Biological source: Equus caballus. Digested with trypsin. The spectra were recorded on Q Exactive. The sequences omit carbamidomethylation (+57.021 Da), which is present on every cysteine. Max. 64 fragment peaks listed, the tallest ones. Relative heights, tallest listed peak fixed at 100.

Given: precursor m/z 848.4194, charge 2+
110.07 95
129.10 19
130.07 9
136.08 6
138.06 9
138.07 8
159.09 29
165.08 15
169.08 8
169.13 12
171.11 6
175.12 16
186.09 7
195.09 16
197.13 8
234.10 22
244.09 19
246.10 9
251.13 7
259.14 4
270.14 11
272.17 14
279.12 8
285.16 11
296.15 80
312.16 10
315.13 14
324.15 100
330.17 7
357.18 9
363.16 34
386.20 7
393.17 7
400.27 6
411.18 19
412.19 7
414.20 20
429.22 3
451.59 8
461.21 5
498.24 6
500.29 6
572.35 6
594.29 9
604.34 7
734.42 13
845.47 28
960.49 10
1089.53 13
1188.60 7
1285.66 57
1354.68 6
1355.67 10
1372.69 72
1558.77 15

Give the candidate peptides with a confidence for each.
HWSPVEDICTAKPR (confidence 0.99)

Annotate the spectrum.
imm(H) (110.07), imm(W) (159.09), int. PV-CO (169.13), y1 (175.12), int. PV (197.13), y2 (272.17), a2 (296.15), b2 (324.15), b3-H2O (393.17), y3 (400.27), b3 (411.18), y5 (572.35), y7 (845.47), y8 (960.49), y9 (1089.53), y10 (1188.60), y11 (1285.66), y12-H2O (1354.68), y12-NH3 (1355.67), y12 (1372.69), y13 (1558.77)

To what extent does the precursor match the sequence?
The deviation from the calculated m/z of 848.4172 is +2.6 ppm.

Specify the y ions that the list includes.
y1, y2, y3, y5, y7, y8, y9, y10, y11, y12 and y13.

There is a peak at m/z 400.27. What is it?
The signal at m/z 400.27 is annotated y3: the last 3 residues (KPR), charge 1+.